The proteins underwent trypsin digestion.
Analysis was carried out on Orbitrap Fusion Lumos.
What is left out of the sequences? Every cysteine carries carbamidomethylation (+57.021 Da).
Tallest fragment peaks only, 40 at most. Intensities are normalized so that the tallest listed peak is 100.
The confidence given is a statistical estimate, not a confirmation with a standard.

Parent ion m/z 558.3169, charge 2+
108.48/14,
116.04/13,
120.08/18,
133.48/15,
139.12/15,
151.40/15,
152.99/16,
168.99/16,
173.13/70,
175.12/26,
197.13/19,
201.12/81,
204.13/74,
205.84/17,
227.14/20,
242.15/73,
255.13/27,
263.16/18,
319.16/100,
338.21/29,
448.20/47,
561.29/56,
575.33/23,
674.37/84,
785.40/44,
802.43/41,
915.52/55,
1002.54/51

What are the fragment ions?
204.13 = y2 +GK | 319.16 = y3 +N[Deamidated] | 448.20 = y4 +E | 561.29 = y5 +L | 674.37 = y6 +L | 802.43 = y7 +Q | 915.52 = y8 +L | 1002.54 = y9 +S | 201.12 = b2 +LS | 785.40 = y7-NH3 | 173.13 = a2 | 242.15 = LQ internal

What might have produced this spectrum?
LSLQLLEN[Deamidated]GK
Probability: 0.99
Runners-up: nothing close

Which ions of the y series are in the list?
y2, y3, y4, y5, y6, y7, y8 and y9.